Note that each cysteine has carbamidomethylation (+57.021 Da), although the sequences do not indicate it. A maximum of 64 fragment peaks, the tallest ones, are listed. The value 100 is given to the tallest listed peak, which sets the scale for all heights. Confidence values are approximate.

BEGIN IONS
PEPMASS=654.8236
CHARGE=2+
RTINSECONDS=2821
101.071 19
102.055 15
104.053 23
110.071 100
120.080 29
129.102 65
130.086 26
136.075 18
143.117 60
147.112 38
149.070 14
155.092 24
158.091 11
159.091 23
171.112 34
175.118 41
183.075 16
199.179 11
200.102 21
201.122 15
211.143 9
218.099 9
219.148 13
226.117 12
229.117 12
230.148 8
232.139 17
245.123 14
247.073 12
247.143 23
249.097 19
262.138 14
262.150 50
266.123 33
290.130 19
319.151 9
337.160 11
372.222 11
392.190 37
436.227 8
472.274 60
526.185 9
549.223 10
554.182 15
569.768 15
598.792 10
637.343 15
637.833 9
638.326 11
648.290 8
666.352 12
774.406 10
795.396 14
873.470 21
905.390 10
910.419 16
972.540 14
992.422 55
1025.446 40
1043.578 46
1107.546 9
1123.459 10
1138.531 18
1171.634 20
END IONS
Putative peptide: GLIDDEGHPLDK, 99%
Mods: none
Molecular formula: C56H89N15O21
Calculated monoisotopic mass: 1307.6357 Da
Precursor error: -2.4 ppm
Share of listed intensity explained: 38%
Bond coverage: 8 of 11
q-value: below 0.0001
Taxon: Sparus aurata
Precursor neutral mass: 1307.633 Da
Matched peaks:
| m/z | ion |
|---|---|
| 110.071 | immonium H |
| 129.102 | y(1)-H2O |
| 143.117 | a(2) |
| 472.274 | y(4) |
| 1025.446 | y(9) |
| 147.112 | y(1) |
| 171.112 | b(2) |
| 130.086 | y(1)-NH3 |
| 1138.531 | y(10) |
| 910.419 | y(8) |
| 102.055 | immonium E |
| 569.768 | y(10)^2 |
| 795.396 | y(7) |
| 262.138 | y(2) |
| 666.352 | y(6) |

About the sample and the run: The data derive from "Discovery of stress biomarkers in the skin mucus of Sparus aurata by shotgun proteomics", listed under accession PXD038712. Derived from Sparus aurata. Experimental condition: material: skin mucus; treatment: hypoxia. Enzyme: trypsin. MS used: Q Exactive.